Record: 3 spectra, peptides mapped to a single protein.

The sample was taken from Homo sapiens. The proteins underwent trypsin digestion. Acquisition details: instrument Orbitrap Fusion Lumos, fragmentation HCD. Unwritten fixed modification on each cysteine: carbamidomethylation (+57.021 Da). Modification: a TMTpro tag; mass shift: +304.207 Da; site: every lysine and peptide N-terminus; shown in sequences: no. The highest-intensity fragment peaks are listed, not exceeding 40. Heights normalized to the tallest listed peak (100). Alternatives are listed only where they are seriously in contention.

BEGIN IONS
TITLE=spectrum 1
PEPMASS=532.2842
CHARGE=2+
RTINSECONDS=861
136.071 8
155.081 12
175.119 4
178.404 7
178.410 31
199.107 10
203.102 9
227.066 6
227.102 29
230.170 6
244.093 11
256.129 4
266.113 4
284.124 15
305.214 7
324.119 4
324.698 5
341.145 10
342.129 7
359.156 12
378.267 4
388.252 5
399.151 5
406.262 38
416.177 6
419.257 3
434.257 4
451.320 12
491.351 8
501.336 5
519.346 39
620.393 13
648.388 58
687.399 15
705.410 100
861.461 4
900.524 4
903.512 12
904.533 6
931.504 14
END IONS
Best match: TLEGPEN
Assignment confidence: 99%
What each peak is: int(GP) = 155.081; int(PE-CO) = 199.107; int(PE) = 227.102; y2-H2O = 244.093; int(EGP-H2O) = 266.113; int(EGP) = 284.124; cleaved tag = 305.214; y3-H2O = 341.145; y3-NH3 = 342.129; y3 = 359.156; a1 = 378.267; y4-NH3 = 399.151; b1 = 406.262; y4 = 416.177; a2 = 491.351; b2-H2O = 501.336; b2 = 519.346; a3 = 620.393; b3 = 648.388; b4-H2O = 687.399; b4 = 705.410; a6 = 903.512; b6 = 931.504

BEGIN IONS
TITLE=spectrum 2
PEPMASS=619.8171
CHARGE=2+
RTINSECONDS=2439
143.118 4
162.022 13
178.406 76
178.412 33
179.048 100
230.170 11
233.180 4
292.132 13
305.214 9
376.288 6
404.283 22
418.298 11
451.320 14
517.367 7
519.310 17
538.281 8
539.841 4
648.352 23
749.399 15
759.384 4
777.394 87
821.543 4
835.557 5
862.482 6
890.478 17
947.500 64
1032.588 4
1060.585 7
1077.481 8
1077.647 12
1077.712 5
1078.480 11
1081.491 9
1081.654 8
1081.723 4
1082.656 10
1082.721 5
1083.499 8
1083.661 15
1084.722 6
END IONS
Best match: VDEEIGLC
Assignment confidence: 99%
What each peak is: y1 = 179.048; y2 = 292.132; cleaved tag = 305.214; a1 = 376.288; b1 = 404.283; b2 = 519.310; b3 = 648.352; a4 = 749.399; b4-H2O = 759.384; b4 = 777.394; a5 = 862.482; b5 = 890.478; b6 = 947.500; a7 = 1032.588; b7 = 1060.585

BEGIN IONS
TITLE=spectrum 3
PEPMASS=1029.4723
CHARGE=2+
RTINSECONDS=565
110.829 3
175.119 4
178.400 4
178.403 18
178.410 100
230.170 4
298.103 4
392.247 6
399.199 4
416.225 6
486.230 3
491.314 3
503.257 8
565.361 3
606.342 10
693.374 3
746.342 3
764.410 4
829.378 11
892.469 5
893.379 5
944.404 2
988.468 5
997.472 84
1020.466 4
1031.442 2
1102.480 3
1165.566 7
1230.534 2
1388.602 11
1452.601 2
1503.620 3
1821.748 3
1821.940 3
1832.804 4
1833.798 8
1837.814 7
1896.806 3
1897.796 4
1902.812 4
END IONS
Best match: SVDSAQASDM[+15.9949]GGESPGSR
Assignment confidence: 99%
What each peak is: y1 = 175.119; b1 = 392.247; y4-NH3 = 399.199; y4 = 416.225; y5-NH3 = 486.230; b2 = 491.314; y5 = 503.257; b3 = 606.342; b4 = 693.374; y8 = 746.342; b5 = 764.410; y9-CH4SO = 829.378; b6 = 892.469; y9 = 893.379; y10-CH4SO = 944.404; precursor-CH4SO++ = 997.472; precursor-H2O++ = 1020.466; y11-CH4SO = 1031.442; y12-CH4SO = 1102.480; b9 = 1165.566; y13-CH4SO = 1230.534; y15-CH4SO = 1388.602; y15 = 1452.601; y16-CH4SO = 1503.620

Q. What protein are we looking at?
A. Lipopolysaccharide-responsive and beige-like anchor protein (LRBA, P50851).